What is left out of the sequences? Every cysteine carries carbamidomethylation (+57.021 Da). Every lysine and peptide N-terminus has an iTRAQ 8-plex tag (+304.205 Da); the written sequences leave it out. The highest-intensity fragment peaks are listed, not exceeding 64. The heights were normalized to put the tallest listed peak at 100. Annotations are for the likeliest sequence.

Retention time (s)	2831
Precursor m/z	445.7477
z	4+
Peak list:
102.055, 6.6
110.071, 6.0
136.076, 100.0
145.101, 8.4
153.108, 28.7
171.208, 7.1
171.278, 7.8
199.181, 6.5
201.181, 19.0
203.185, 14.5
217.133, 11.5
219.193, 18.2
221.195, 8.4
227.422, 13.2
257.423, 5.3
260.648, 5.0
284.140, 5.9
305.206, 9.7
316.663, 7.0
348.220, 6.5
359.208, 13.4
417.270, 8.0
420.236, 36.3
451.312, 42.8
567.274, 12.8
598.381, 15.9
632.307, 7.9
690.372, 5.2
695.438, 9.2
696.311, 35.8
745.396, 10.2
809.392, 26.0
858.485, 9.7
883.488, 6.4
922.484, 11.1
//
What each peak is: 451.312 (y1); 598.381 (y2); 695.438 (y3); 348.220 (y3²⁺); 858.485 (y4); 420.236 (b1); 567.274 (b2); 696.311 (b3); 809.392 (b4); 922.484 (b5); 745.396 (b4-CH4SO); 102.055 (imm. E); 136.076 (imm. Y)
Peptide: DM[+15.9949]ELIYPFK [99%]
Molecular formula: C69[13C]14H130N16[15N]2O22S | Calculated mass: 1778.9738 Da | Mass error: -6.8 ppm | Share of listed intensity explained: 59% | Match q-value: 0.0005 | Order not fixed by the main ion series: none

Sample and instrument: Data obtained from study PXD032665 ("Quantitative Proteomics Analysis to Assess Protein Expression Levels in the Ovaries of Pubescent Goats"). The sample originates from Capra hircus. Conditions of this sample: strain: Anhui white goat; material: ovary; itraq mix: prepubertal and pubertal ovaries. Proteolysis was carried out with trypsin. Instrument of acquisition: Q Exactive HF.